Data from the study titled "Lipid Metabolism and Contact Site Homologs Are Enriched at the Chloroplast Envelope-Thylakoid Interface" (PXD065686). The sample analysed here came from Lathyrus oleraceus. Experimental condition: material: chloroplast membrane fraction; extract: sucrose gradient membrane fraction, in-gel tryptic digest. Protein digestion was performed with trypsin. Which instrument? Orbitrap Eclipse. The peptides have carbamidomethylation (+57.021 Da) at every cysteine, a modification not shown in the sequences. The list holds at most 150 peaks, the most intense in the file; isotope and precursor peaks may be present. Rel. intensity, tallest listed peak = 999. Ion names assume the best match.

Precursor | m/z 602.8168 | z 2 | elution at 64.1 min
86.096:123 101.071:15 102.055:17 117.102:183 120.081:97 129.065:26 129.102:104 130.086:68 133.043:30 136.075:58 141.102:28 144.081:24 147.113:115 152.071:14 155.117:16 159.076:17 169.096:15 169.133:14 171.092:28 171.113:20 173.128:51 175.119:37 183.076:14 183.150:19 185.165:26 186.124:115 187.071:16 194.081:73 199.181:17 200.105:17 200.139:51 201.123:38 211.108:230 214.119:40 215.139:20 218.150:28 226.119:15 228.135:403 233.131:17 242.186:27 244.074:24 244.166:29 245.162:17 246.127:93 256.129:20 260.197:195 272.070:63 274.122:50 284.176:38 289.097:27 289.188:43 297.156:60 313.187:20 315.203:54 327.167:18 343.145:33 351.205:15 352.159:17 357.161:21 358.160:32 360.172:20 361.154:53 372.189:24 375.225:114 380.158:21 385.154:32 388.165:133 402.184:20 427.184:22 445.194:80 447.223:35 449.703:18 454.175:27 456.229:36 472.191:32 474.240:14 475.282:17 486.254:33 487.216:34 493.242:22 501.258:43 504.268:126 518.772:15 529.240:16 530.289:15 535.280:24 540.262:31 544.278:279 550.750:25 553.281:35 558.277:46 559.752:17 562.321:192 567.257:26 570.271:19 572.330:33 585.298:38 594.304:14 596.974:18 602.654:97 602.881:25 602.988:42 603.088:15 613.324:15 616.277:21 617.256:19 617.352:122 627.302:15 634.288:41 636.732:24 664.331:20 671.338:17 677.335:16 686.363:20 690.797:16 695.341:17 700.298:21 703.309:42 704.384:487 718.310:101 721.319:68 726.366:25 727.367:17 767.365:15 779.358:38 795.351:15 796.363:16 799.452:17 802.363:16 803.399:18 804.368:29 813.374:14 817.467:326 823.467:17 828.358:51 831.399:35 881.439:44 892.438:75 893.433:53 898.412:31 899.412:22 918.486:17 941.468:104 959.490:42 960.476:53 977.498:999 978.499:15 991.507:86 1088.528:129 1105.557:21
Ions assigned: y1 +K (147.113), y2 +L (260.197), y3 +D (375.225), y4 +E (504.268), y5 +L (617.352), y6 +S (704.384), y7 +L (817.467), y8 +C (977.498), y9 +Q (1105.557), y9 2+ (553.281), b2 +VQ (228.135), b3 +C (388.165), y1-H2O (129.102), y1-NH3 (130.086), y2-H2O (242.186), y4-H2O (486.254), y7-H2O (799.452), y8-H2O (959.490), y8-NH3 (960.476), y9-NH3 (1088.528), y9-H2O 2+ (544.278), b2-NH3 (211.108), b5-H2O (570.271), a2 (200.139), a3 (360.172), precursor-NH3 2+ (594.304), LS-CO internal (173.128), LS internal (201.123), CL-CO internal (246.127), CL internal (274.122), QC internal (289.097), CLS-H2O internal (343.145), LED internal (358.160), CLS internal (361.154), QCL internal (402.184), SLED internal (445.194), CLSL internal (474.240), Imm-L/I (86.096), Imm-Q (101.071), Imm-E (102.055), Imm-C(cam) (133.043), y8 13C (978.499)
Possible identities:
1. VQCLSLEDLK [0.99]
Modifications: only the fixed ones; Calculated monoisotopic mass: 1203.6169 Da; Mass error: +1.8 ppm; Share of listed intensity explained: 57%; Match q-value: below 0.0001; Taxon: Pisum sativum; Stretches of unproven order: none